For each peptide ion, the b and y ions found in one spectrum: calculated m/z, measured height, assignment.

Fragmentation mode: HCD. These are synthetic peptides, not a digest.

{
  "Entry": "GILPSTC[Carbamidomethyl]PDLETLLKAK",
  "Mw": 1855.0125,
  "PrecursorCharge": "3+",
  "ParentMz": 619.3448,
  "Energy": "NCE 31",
  "mz": [786.919, 1127.667, 171.113, 738.392, 673.461, 284.197, 459.329, 564.337, 644.352, 843.461, 346.245, 802.503, 218.150, 694.876, 147.113, 572.413, 915.587, 1287.698, 1475.777, 458.297, 1030.614, 1388.745, 337.234, 401.755],
  "relInt": [100, 33, 30, 17, 14, 11, 10, 10, 10, 10, 9, 9, 8, 8, 7, 6, 6, 5, 4, 3, 3, 3, 2, 2],
  "annotation": ["y14^2+", "y10", "b2", "y13^2+", "y6", "b3", "y4", "y10^2+", "y11^2+", "y15^2+", "y3", "y7", "y2", "y12^2+", "y1", "y5", "y8", "y11", "y13", "y8^2+", "y9", "y12", "y6^2+", "y7^2+"]
}

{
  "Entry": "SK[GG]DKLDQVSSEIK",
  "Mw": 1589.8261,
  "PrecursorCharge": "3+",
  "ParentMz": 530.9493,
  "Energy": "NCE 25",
  "mz": [563.304, 631.335, 662.372, 260.197, 465.238, 514.772, 401.209, 929.469, 801.410, 147.113, 666.326, 790.430, 330.177, 476.271, 905.457, 752.404, 1018.542, 445.204],
  "relInt": [100, 59, 38, 34, 34, 28, 27, 18, 17, 16, 16, 16, 12, 11, 10, 7, 6, 5],
  "annotation": ["y5", "y11^2+", "y6", "y2", "b7^2+", "b8^2+", "b6^2+", "b7", "b6", "y1", "b11^2+", "y7", "b2", "y4", "y8", "y12^2+", "y9", "b3"]
}

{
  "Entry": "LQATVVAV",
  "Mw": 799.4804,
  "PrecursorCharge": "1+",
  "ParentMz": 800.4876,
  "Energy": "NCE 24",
  "mz": [612.372, 513.303, 683.409, 414.235, 242.150, 313.187, 559.345, 488.308, 288.192, 387.260],
  "relInt": [100, 95, 74, 23, 17, 15, 10, 8, 5, 2],
  "annotation": ["b6", "b5", "b7", "b4", "b2", "b3", "y6", "y5", "y3", "y4"]
}

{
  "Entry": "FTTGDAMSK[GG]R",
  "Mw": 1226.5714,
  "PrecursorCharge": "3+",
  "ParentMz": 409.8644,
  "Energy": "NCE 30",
  "mz": [504.289, 635.329, 878.415, 706.366, 821.393, 417.257, 175.119, 249.123, 490.235, 522.219, 353.687, 411.200, 318.168, 439.711, 593.257, 979.463, 252.648],
  "relInt": [100, 43, 28, 27, 21, 16, 15, 15, 6, 5, 3, 3, 2, 2, 2, 2, 1],
  "annotation": ["y3", "y4", "y7", "y5", "y6", "y2", "y1", "b2", "y8^2+", "b5", "y5^2+", "y6^2+", "y4^2+", "y7^2+", "b6", "y8", "y3^2+"]
}

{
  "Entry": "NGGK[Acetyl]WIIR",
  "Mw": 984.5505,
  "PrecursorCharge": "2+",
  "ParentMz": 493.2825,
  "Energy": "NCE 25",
  "mz": [587.366, 288.203, 175.119, 401.287, 436.261, 871.515, 172.072, 757.472, 399.199, 379.240, 229.093, 585.278, 698.362, 811.446],
  "relInt": [100, 47, 43, 38, 28, 27, 23, 19, 18, 11, 8, 6, 6, 1],
  "annotation": ["y4", "y2", "y1", "y3", "y7^2+", "y7", "b2", "y5", "b4", "y5^2+", "b3", "b5", "b6", "b7"]
}

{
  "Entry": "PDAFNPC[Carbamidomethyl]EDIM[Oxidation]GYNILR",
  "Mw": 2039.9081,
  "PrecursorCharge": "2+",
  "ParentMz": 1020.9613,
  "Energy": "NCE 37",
  "mz": [284.124, 213.087, 735.415, 175.119, 431.193, 1496.687, 545.235, 288.203, 515.330, 882.450, 995.534, 401.287, 1110.561, 748.847, 1239.604, 678.393, 1399.634],
  "relInt": [100, 77, 24, 19, 17, 12, 10, 9, 8, 6, 6, 5, 5, 4, 4, 3, 3],
  "annotation": ["b3", "b2", "y6", "y1", "b4", "y12", "b5", "y2", "y4", "y7", "y8", "y3", "y9", "y12^2+", "y10", "y5", "y11"]
}

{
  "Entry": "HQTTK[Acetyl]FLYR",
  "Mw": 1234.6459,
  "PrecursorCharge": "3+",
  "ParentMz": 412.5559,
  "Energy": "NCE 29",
  "mz": [598.335, 451.266, 338.182, 266.125, 175.119, 638.326, 367.172, 768.440, 785.394, 384.724, 226.137, 299.671],
  "relInt": [100, 70, 46, 42, 26, 19, 13, 11, 6, 2, 1, 1],
  "annotation": ["y4", "y3", "y2", "b2", "y1", "b5", "b3", "y5", "b6", "y5^2+", "y3^2+", "y4^2+"]
}

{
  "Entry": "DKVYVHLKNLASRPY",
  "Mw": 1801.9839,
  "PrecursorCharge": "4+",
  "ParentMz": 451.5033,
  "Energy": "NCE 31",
  "mz": [522.267, 593.304, 182.081, 279.134, 244.129, 599.838, 343.198, 706.388, 371.698, 549.309, 435.235, 492.287, 506.261, 531.309, 820.431, 404.236, 520.628, 649.372, 730.904, 428.240, 474.767, 641.369, 366.542, 400.228, 427.915, 487.605, 541.311, 605.851, 742.388, 855.472, 948.526, 297.156, 433.251],
  "relInt": [100, 54, 30, 13, 10, 10, 9, 7, 6, 6, 5, 5, 5, 5, 5, 4, 4, 4, 4, 3, 3, 3, 2, 2, 2, 2, 2, 2, 2, 2, 2, 1, 1],
  "annotation": ["y4", "y5", "y1", "y2", "b2", "y10^2+", "b3", "y6", "b6^2+", "b9^2+", "y3", "b8^2+", "b4", "y9^2+", "y7", "b10^3+", "y13^3+", "y11^2+", "y12^2+", "b7^2+", "y8^2+", "b11^2+", "b9^3+", "y10^3+", "b11^3+", "y12^3+", "b14^3+", "b10^2+", "b6", "b7", "y8", "y5^2+", "y11^3+"]
}

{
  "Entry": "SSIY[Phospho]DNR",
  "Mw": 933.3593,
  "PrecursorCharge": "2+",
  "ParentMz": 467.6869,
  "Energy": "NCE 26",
  "mz": [647.219, 380.655, 760.303, 289.162, 424.171, 175.071, 404.189, 175.119, 847.335, 288.155, 531.185, 646.212],
  "relInt": [100, 77, 50, 31, 27, 18, 13, 6, 5, 3, 2, 2],
  "annotation": ["y4", "y5^2+", "y5", "y2", "y6^2+", "b2", "y3", "y1", "y6", "b3", "b4", "b5"]
}

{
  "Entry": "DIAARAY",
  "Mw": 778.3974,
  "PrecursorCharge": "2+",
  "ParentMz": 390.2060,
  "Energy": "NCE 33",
  "mz": [551.294, 480.257, 229.118, 409.219, 182.081, 253.118],
  "relInt": [100, 17, 6, 3, 2, 2],
  "annotation": ["y5", "y4", "b2", "y3", "y1", "y2"]
}

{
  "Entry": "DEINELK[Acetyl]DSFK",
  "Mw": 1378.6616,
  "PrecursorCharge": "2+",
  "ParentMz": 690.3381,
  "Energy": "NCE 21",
  "mz": [1022.515, 245.077, 568.303, 779.430, 666.346, 358.161, 908.472, 496.240, 601.246, 1135.599, 714.330, 472.204, 884.436, 381.213, 511.761, 147.113, 294.181, 999.463, 1086.495, 632.825, 1233.563],
  "relInt": [100, 69, 65, 46, 42, 32, 32, 29, 24, 21, 13, 12, 11, 10, 9, 7, 6, 4, 3, 2, 2],
  "annotation": ["y8", "b2", "y9^2+", "y6", "y5", "b3", "y7", "y4", "b5", "y9", "b6", "b4", "b7", "y3", "y8^2+", "y1", "y2", "b8", "b9", "y10^2+", "b10"]
}

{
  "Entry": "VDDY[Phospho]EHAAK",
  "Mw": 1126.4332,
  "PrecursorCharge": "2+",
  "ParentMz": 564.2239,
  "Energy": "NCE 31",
  "mz": [1028.372, 514.690, 913.345, 457.176, 215.103, 147.113, 798.318, 218.150, 426.246, 910.298, 289.187, 330.130, 399.663, 573.159, 981.335],
  "relInt": [100, 80, 64, 44, 32, 25, 21, 15, 15, 8, 7, 6, 5, 5, 5],
  "annotation": ["y8", "y8^2+", "y7", "y7^2+", "b2", "y1", "y6", "y2", "y4", "b7", "y3", "b3", "y6^2+", "b4", "b8"]
}

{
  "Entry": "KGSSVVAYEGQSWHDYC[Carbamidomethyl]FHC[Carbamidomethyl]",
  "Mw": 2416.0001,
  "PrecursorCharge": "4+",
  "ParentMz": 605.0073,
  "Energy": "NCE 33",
  "mz": [179.048, 459.256, 629.362, 558.325, 316.107, 748.777, 813.298, 792.425, 519.681, 1038.356, 137.081, 656.237, 894.830, 901.297, 463.176, 786.270, 930.349, 623.206, 612.721, 315.184, 360.188, 273.156, 279.666, 186.124, 1224.435, 596.889, 1311.467, 720.266, 758.863],
  "relInt": [100, 99, 82, 72, 53, 53, 31, 18, 17, 17, 15, 15, 15, 15, 12, 11, 11, 10, 9, 7, 7, 6, 5, 4, 4, 3, 3, 2, 2],
  "annotation": ["y1", "b5", "b7", "b6", "y2", "y11^2+", "y12^2+", "b8", "y7^2+", "y7", "b3^2+", "y9^2+", "y13^2+", "y6", "y3", "y5", "y14^2+", "y4", "y8^2+", "b7^2+", "b4", "b3", "b6^2+", "b2", "y8", "y13^3+", "y9", "y10^2+", "b14^2+"]
}

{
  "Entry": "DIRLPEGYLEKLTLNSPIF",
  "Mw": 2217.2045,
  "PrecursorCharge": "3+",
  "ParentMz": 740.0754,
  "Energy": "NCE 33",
  "mz": [166.086, 376.223, 944.484, 498.303, 1186.610, 781.420, 724.399, 764.922, 878.486, 922.002, 1057.568, 385.219, 714.398, 821.464, 472.745, 463.255, 279.170, 298.182, 529.287, 229.118, 1027.070, 593.809, 791.430, 391.214, 970.528, 362.703, 595.356, 657.856, 860.961, 1314.705, 690.382, 917.503, 1032.609],
  "relInt": [100, 54, 42, 31, 29, 25, 22, 22, 21, 21, 21, 20, 20, 18, 17, 16, 14, 10, 10, 9, 6, 5, 5, 4, 4, 3, 3, 3, 3, 3, 2, 2, 2],
  "annotation": ["y1", "y3", "b8", "b4", "b10", "b7", "b6", "b13^2+", "b15^2+", "b16^2+", "b9", "b3", "b12^2+", "b14^2+", "b8^2+", "y4", "y2", "b5^2+", "b9^2+", "b2", "b18^2+", "b10^2+", "y7", "b7^2+", "b17^2+", "b6^2+", "b5", "b11^2+", "y15^2+", "b11", "y6", "y16^2+", "y9"]
}